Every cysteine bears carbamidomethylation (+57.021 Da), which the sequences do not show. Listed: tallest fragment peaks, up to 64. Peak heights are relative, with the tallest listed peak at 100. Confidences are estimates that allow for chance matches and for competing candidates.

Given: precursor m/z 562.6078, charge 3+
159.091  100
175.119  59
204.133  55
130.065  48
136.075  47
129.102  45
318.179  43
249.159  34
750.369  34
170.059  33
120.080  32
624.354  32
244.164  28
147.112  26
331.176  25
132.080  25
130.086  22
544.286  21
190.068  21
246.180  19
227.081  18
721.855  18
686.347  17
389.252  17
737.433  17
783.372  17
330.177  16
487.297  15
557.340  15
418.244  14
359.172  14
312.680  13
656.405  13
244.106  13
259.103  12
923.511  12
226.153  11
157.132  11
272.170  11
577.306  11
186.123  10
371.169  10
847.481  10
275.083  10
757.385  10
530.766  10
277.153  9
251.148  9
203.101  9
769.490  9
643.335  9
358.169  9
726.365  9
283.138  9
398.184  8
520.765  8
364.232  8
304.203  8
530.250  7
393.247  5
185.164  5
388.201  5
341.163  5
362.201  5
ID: WGASMITRPQGNPDR
ID confidence: 99%
Runners-up: none close
Formula: C71H112N24O22S | Backbone bonds with an ion: 7 of 14 | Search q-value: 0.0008 | From protein: Paraneoplastic antigen-like protein 5 (Pnma5, Q5DTT8) | Location: 516-530 | Protein's organism: Mus musculus | Measured neutral mass: 1684.802 Da | Residues the ladder does not order: S4-M5, T7-R8, P9-D14
Matched peaks:
159.091  100 immonium W
175.119  59 y1
204.133  55 n/a
130.065  48 n/a
136.075  47 n/a
129.102  45 n/a
318.179  43 n/a
249.159  34 n/a
750.369  34 y14++
170.059  33 n/a
120.080  32 n/a
624.354  32 n/a
244.164  28 n/a
147.112  26 n/a
331.176  25 n/a
132.080  25 n/a
130.086  22 n/a
544.286  21 n/a
190.068  21 n/a
246.180  19 n/a
227.081  18 n/a
721.855  18 y13++
686.347  17 y12++
389.252  17 n/a
737.433  17 n/a
783.372  17 y7
330.177  16 n/a
487.297  15 n/a
557.340  15 n/a
418.244  14 n/a
359.172  14 n/a
312.680  13 n/a
656.405  13 n/a
244.106  13 b2
259.103  12 n/a
923.511  12 n/a
226.153  11 n/a
157.132  11 n/a
272.170  11 n/a
577.306  11 y10++
186.123  10 n/a
371.169  10 n/a
847.481  10 n/a
275.083  10 n/a
757.385  10 n/a
530.766  10 n/a
277.153  9 n/a
251.148  9 n/a
203.101  9 n/a
769.490  9 n/a
643.335  9 n/a
358.169  9 n/a
726.365  9 n/a
283.138  9 internal-PQG
398.184  8 n/a
520.765  8 y9++
364.232  8 n/a
304.203  8 n/a
530.250  7 n/a
393.247  5 n/a
185.164  5 n/a
388.201  5 n/a
341.163  5 n/a
362.201  5 n/a

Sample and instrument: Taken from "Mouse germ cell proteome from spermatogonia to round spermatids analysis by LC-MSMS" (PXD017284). The sample comes from Mus musculus. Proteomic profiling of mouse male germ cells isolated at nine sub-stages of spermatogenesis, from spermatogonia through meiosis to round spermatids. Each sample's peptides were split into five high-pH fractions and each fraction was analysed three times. Experimental condition: material: male germ cells; fraction: fraction 5. Protein cleavage by trypsin. Peptides were fragmented with HCD and the spectra were recorded on Q Exactive HF.